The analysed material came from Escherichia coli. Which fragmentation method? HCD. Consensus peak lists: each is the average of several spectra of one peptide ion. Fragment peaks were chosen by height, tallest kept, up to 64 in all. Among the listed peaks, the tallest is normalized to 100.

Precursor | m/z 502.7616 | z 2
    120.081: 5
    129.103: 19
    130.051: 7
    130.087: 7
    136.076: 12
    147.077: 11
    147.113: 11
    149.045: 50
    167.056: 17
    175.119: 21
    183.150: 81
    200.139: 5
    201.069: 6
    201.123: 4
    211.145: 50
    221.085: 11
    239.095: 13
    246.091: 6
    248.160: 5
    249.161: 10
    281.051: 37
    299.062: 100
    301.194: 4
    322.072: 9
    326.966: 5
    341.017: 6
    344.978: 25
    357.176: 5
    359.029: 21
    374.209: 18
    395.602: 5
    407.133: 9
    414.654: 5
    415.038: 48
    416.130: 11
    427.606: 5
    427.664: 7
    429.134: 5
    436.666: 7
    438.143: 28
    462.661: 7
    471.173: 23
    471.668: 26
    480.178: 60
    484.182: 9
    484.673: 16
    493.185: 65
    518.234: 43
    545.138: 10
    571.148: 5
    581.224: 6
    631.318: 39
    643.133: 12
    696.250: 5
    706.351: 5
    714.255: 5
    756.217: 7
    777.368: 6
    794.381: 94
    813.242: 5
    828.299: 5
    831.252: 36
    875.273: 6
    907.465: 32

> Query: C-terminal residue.
R (arginine).

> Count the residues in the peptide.
The peptide has 9 residues.

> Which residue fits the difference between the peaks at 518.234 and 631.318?
The separation is 113.084, consistent with leucine or isoleucine (L/I) at residue mass 113.084.

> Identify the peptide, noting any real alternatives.
PLYIGNGDR
Posterior probability: 0.99

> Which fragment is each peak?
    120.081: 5 [?]
    129.103: 19 [?]
    130.051: 7 [?]
    130.087: 7 [?]
    136.076: 12 [imm. Y]
    147.077: 11 [?]
    147.113: 11 [?]
    149.045: 50 [?]
    167.056: 17 [?]
    175.119: 21 [y1]
    183.150: 81 [a2]
    200.139: 5 [?]
    201.069: 6 [?]
    201.123: 4 [?]
    211.145: 50 [b2]
    221.085: 11 [?]
    239.095: 13 [?]
    246.091: 6 [?]
    248.160: 5 [?]
    249.161: 10 [?]
    281.051: 37 [?]
    299.062: 100 [?]
    301.194: 4 [?]
    322.072: 9 [?]
    326.966: 5 [?]
    341.017: 6 [?]
    344.978: 25 [?]
    357.176: 5 [?]
    359.029: 21 [?]
    374.209: 18 [b3]
    395.602: 5 [?]
    407.133: 9 [?]
    414.654: 5 [?]
    415.038: 48 [?]
    416.130: 11 [?]
    427.606: 5 [?]
    427.664: 7 [?]
    429.134: 5 [?]
    436.666: 7 [?]
    438.143: 28 [?]
    462.661: 7 [?]
    471.173: 23 [?]
    471.668: 26 [?]
    480.178: 60 [?]
    484.182: 9 [?]
    484.673: 16 [?]
    493.185: 65 [?]
    518.234: 43 [y5]
    545.138: 10 [?]
    571.148: 5 [?]
    581.224: 6 [?]
    631.318: 39 [y6]
    643.133: 12 [?]
    696.250: 5 [?]
    706.351: 5 [?]
    714.255: 5 [?]
    756.217: 7 [?]
    777.368: 6 [?]
    794.381: 94 [y7]
    813.242: 5 [?]
    828.299: 5 [?]
    831.252: 36 [?]
    875.273: 6 [?]
    907.465: 32 [y8]

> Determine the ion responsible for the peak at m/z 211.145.
Peak m/z 211.145 -> b2: the first 2 residues (PL), charge 1+.

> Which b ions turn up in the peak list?
b2 and b3.

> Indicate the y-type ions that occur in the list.
y1, y5, y6, y7 and y8.